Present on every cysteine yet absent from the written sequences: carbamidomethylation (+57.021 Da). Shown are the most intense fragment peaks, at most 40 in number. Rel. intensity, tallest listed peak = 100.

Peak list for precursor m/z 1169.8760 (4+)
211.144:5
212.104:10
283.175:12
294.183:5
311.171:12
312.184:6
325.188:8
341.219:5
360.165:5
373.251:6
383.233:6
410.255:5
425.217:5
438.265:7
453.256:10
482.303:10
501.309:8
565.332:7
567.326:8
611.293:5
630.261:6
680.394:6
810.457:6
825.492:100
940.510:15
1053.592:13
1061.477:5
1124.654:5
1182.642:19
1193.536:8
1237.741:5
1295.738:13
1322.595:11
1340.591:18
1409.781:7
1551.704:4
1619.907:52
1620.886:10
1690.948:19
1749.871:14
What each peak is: 825.492 y7 | 940.510 y8 | 1053.592 y9 | 325.188 NPI internal | 680.394 y12-NH3^2 | 425.217 VNNP internal
Proposed peptide: ISVRVGNNFHNLQEIRQLEM(ox)VEPSGWIHIPLLDLVNNPIR
Probability: 0.60
Also possible: something unlisted - 0.40

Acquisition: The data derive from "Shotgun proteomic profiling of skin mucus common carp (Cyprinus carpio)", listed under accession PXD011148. Source organism: Cyprinus carpio. Sample details: material: skin mucus; treatment: Ichthyophthirius multifiliis exposure by cohabitation; time: 1 day post-exposure; group: exposed 1 day. Protease: trypsin. Spectrometer: TripleTOF 5600.